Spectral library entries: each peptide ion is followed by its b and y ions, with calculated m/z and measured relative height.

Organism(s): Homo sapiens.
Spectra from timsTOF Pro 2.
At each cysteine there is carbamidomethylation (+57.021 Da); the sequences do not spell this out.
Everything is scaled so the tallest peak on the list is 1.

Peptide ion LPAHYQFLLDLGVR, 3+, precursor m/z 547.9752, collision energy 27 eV
mz = 331.209 y = 1.000 ion = y3, mz = 355.685 y = 0.406 ion = b6++,
mz = 393.248 y = 0.490 ion = y7++, mz = 429.219 y = 0.573 ion = b7++,
mz = 444.293 y = 0.635 ion = y4, mz = 485.761 y = 0.448 ion = b8++,
mz = 542.303 y = 0.458 ion = b9++, mz = 559.320 y = 0.292 ion = y5,
mz = 599.816 y = 0.490 ion = b10++, mz = 672.404 y = 0.833 ion = y6,
mz = 680.872 y = 0.104 ion = y11++, mz = 710.362 y = 0.240 ion = b6,
mz = 716.391 y = 0.458 ion = y12++, mz = 764.917 y = 0.375 ion = y13++,
mz = 785.488 y = 0.292 ion = y7, mz = 857.430 y = 0.240 ion = b7,
mz = 970.515 y = 0.146 ion = b8, mz = 1060.615 y = 0.427 ion = y9,
mz = 1198.625 y = 0.104 ion = b10, mz = 1223.678 y = 0.333 ion = y10,
mz = 1360.737 y = 0.271 ion = y11, mz = 1368.731 y = 0.104 ion = b12

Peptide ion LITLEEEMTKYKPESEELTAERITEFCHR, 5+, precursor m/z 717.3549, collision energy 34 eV
mz = 328.223 y = 0.904 ion = b3, mz = 472.209 y = 0.731 ion = y3,
mz = 559.780 y = 0.789 ion = y8++, mz = 619.277 y = 0.212 ion = y4,
mz = 624.301 y = 0.577 ion = y9++, mz = 659.820 y = 0.539 ion = y10++,
mz = 710.344 y = 0.212 ion = y11++, mz = 748.320 y = 0.212 ion = y5,
mz = 766.886 y = 0.212 ion = y12++, mz = 831.407 y = 0.692 ion = y13++,
mz = 849.367 y = 0.461 ion = y6, mz = 895.928 y = 0.635 ion = y14++,
mz = 939.444 y = 0.673 ion = y15++, mz = 962.451 y = 1.000 ion = y7,
mz = 1052.492 y = 0.596 ion = y17++, mz = 1116.539 y = 0.615 ion = y18++,
mz = 1118.552 y = 0.885 ion = y8, mz = 1198.071 y = 0.481 ion = y19++

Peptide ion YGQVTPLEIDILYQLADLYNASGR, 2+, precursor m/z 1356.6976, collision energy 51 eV
mz = 504.252 y = 0.141 ion = y5, mz = 549.267 y = 0.282 ion = b5,
mz = 667.316 y = 0.526 ion = y6, mz = 966.464 y = 0.461 ion = y9,
mz = 1001.530 y = 0.667 ion = b9, mz = 1207.607 y = 0.141 ion = y11,
mz = 1342.725 y = 1.000 ion = b12, mz = 1633.847 y = 0.308 ion = b14

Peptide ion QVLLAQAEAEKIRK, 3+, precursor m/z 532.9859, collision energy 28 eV
mz = 303.214 y = 0.330 ion = y2, mz = 372.740 y = 0.566 ion = y6++,
mz = 416.298 y = 0.283 ion = y3, mz = 472.780 y = 0.189 ion = y8++,
mz = 536.809 y = 0.462 ion = y9++, mz = 544.393 y = 0.415 ion = y4,
mz = 572.328 y = 0.868 ion = y10++, mz = 628.870 y = 0.113 ion = y11++,
mz = 673.436 y = 0.387 ion = y5, mz = 685.412 y = 1.000 ion = y12++,
mz = 744.473 y = 0.255 ion = y6, mz = 873.515 y = 0.236 ion = y7,
mz = 944.552 y = 0.688 ion = y8

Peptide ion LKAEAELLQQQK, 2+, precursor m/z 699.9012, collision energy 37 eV
mz = 242.186 y = 0.573 ion = b2, mz = 275.171 y = 0.493 ion = y2,
mz = 313.223 y = 0.613 ion = b3, mz = 403.230 y = 0.613 ion = y3,
mz = 442.266 y = 0.333 ion = b4, mz = 513.303 y = 0.653 ion = b5,
mz = 531.289 y = 0.626 ion = y4, mz = 642.346 y = 0.413 ion = b6,
mz = 644.373 y = 0.533 ion = y5, mz = 755.430 y = 0.733 ion = b7,
mz = 757.457 y = 0.600 ion = y6, mz = 868.514 y = 0.493 ion = b8,
mz = 886.499 y = 0.333 ion = y7, mz = 957.536 y = 0.760 ion = y8,
mz = 1086.579 y = 0.600 ion = y9, mz = 1124.631 y = 0.560 ion = b10,
mz = 1157.616 y = 1.000 ion = y10

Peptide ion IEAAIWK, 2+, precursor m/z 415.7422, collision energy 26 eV
mz = 243.134 y = 0.348 ion = b2, mz = 314.171 y = 1.000 ion = b3,
mz = 333.192 y = 0.565 ion = y2, mz = 446.276 y = 0.898 ion = y3,
mz = 517.313 y = 0.145 ion = y4, mz = 588.350 y = 0.377 ion = y5,
mz = 717.393 y = 0.725 ion = y6